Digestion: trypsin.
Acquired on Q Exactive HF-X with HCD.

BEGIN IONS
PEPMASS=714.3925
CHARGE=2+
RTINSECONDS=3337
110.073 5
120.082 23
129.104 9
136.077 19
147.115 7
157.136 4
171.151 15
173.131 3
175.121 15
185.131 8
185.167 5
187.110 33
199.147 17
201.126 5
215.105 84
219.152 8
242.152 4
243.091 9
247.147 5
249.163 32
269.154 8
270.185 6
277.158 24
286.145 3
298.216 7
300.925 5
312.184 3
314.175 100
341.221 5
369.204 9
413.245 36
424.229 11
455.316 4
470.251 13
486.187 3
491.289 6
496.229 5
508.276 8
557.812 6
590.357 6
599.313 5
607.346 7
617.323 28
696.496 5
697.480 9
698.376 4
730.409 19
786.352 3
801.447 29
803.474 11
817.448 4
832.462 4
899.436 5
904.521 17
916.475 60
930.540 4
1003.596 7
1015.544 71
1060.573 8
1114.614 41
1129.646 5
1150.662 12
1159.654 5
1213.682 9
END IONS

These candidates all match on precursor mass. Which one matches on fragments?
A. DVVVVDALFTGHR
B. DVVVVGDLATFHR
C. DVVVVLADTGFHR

Option: A; peptide: DVVVVDALFTGHR. b and y ions with a match: 17 for A, 11 for B and 12 for C.

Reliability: 0.99
Fragment matches: 314.175 (b3) | 215.105 (b2) | 1015.544 (y9) | 916.475 (y8) | 1114.614 (y10) | 413.245 (b4) | 187.110 (a2) | 801.447 (y7) | 617.323 (y5) | 120.082 (immonium F) | 730.409 (y6) | 199.147 (int VV) | 171.151 (int VV-CO) | 175.121 (y1) | 470.251 (y4) | 369.204 (y3) | 1213.682 (y11) | 185.131 (int AL) | 508.276 (y9++) | 607.346 (y11++) | 298.216 (int VVV) | 557.812 (y10++) | 110.073 (immonium H) | 599.313 (y5-H2O) | 157.136 (int AL-CO) | 698.376 (b7) | 312.184 (y2) | 286.145 (int VDA)